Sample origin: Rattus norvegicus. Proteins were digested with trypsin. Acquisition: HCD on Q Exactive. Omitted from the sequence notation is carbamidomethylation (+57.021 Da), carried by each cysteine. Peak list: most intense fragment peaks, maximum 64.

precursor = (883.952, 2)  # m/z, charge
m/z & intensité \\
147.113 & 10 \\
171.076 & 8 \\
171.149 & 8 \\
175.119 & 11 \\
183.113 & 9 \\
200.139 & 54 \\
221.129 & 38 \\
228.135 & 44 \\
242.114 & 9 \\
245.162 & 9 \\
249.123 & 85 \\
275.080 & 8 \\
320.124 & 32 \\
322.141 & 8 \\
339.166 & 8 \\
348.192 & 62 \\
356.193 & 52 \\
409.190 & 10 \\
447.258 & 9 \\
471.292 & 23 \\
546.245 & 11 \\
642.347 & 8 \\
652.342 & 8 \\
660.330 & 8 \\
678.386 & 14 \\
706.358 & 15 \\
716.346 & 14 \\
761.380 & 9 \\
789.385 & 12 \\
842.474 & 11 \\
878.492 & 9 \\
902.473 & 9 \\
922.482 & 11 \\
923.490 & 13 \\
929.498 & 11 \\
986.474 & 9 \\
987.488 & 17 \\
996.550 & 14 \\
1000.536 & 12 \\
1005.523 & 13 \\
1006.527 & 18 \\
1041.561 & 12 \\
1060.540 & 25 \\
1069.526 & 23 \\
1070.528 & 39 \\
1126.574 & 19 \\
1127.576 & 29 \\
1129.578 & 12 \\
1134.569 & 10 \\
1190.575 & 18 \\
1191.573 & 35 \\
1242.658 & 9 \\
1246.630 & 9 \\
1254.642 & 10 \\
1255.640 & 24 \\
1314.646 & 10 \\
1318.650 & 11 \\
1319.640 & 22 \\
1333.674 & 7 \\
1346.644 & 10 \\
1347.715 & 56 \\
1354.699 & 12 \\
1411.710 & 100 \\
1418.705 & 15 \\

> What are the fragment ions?
ion	m/z
y1	147.113
y6	678.386
y8	878.492
y9	1041.561
y12	1314.646
y13	1411.710
y13(2+)	706.358
b2	228.135
b3	356.193
b11	1190.575
y13-CH4SO	1347.715
y14-H2O(2+)	761.380
b3-NH3	339.166
a2	200.139
internal PGS	242.114

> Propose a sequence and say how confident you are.
NLQPGSEYTVTLM(ox)AVK - high

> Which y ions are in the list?
y1, y6, y8, y9, y12 and y13.

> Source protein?
Fibronectin (Fn1, P04937), residues 1054 to 1069.